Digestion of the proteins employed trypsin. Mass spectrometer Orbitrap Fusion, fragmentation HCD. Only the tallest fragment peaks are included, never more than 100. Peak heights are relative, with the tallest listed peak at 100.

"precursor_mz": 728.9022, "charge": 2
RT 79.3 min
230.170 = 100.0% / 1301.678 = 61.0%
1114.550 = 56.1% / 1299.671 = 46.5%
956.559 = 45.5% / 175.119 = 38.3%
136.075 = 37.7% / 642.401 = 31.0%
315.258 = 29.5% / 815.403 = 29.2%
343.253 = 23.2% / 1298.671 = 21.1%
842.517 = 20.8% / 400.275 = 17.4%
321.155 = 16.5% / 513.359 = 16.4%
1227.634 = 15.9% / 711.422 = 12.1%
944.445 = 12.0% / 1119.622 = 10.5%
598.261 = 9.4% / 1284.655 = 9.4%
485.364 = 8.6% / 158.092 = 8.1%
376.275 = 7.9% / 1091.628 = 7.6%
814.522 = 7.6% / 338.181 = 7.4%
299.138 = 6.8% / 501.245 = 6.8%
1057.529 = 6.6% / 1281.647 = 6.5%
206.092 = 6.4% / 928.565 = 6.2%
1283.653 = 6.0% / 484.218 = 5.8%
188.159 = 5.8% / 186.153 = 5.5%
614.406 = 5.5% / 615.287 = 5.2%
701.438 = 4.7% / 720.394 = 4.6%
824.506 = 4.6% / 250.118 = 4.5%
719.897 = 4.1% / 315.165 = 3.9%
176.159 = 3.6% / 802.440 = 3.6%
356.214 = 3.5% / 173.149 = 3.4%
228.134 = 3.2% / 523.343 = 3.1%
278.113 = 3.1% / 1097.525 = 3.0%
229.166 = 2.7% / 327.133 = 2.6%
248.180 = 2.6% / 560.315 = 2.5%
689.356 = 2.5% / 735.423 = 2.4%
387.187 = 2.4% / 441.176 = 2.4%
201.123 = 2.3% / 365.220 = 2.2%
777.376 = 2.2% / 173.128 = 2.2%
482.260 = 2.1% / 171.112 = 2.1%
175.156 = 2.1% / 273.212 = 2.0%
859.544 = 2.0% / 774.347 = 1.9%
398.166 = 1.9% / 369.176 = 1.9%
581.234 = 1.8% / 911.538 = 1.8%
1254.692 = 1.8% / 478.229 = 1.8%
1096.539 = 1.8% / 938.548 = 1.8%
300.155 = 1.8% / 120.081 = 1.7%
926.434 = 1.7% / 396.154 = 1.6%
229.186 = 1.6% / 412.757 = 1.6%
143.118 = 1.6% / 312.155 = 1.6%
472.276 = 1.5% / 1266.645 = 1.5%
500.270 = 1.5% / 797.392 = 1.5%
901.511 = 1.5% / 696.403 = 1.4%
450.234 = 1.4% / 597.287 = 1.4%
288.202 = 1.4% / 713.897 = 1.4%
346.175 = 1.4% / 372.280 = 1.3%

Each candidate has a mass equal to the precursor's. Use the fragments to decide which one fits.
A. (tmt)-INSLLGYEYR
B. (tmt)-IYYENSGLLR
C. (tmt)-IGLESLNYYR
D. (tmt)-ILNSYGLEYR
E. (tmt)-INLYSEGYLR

Answer C: (tmt)-IGLESLNYYR.

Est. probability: 99%
Fragment matches: Imm-Y = 136.075 | int GL-CO = 143.118 | y1-NH3 = 158.092 | int GL = 171.112 | int SL-CO = 173.128 | y1 = 175.119 | int SL = 201.123 | int LN = 228.134 | tag ion = 230.170 | int NY-CO = 250.118 | int NY = 278.113 | int YY-CO = 299.138 | int GLE = 300.155 | int SLN = 315.165 | a1 = 315.258 | y2-NH3 = 321.155 | int YY = 327.133 | y2 = 338.181 | b1 = 343.253 | a2 = 372.280 | int GLES = 387.187 | b2 = 400.275 | int NYY = 441.176 | int SLNY = 478.229 | y3-NH3 = 484.218 | a3 = 485.364 | y3 = 501.245 | b3 = 513.359 | y4-NH3 = 598.261 | a4 = 614.406 | y4 = 615.287 | b4 = 642.401 | b5-H2O = 711.422 | precursor-H2O^2 = 719.897 | precursor-NH3^2 = 720.394 | y6-H2O = 797.392 | a6 = 814.522 | y6 = 815.403 | b6-H2O = 824.506 | b6 = 842.517 | y7-H2O = 926.434 | a7 = 928.565 | b7-H2O = 938.548 | y7 = 944.445 | b7 = 956.559 | y8 = 1057.529 | a8 = 1091.628 | y9-H2O = 1096.539 | y9-NH3 = 1097.525 | y9 = 1114.550 | b8 = 1119.622